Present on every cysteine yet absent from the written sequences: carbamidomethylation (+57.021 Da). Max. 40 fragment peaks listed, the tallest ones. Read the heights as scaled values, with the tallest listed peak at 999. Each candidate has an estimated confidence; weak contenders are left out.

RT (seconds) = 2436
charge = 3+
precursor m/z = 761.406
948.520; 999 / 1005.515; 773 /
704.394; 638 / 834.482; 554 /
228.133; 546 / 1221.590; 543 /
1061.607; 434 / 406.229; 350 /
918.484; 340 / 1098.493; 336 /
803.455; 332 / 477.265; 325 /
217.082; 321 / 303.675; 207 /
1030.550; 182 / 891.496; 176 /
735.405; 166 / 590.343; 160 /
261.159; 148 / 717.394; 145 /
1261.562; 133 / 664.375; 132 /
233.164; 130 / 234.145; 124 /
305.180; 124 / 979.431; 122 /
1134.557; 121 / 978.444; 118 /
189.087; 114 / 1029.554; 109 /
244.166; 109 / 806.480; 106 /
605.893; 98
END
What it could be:
- VQIVHSAVGGISESDVNLATASK (high)
Molecular formula: C97H164N28O35 | Monoisotopic mass: 2281.1914 Da | Backbone bonds with an ion: 17 of 22 | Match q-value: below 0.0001 | Protein match: Translation initiation factor IF-2 (infB, A0A107YM86) | Order not fixed by the main ion series: V1-Q2, I3-S6, S22-K23
Peak annotations: 189.087 is internal-SE-CO, 217.082 is internal-SE, 228.133 is b2, 234.145 is y2, 305.180 is y3, 406.229 is y4, 477.265 is y5, 590.343 is y6, 664.375 is b6, 704.394 is y7, 717.394 is b7-H2O, 735.405 is b7, 803.455 is y8, 806.480 is a8, 834.482 is b8, 891.496 is b9, 918.484 is y9, 948.520 is b10, 1005.515 is y10, 1061.607 is b11, 1134.557 is y11, 1221.590 is y12

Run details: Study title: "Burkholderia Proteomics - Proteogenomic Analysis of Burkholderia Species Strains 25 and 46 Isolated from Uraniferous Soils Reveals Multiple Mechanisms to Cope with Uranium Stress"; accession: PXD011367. The analysed material came from Burkholderia sp. H5.7(2011). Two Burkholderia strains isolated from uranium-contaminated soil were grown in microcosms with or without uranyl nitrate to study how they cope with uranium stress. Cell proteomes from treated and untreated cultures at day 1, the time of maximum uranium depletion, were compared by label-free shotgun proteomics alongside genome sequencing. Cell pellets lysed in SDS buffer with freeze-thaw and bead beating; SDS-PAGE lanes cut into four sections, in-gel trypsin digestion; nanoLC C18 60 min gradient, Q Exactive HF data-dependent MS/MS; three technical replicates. Sample conditions: strain: SRS-46; genome: SAMN08567954; material: cells; treatment: untreated (no uranium); dose: 0 µM uranium; time: 1 day; medium: 4 M medium with 0.04% yeast extract. The proteins were cleaved with trypsin.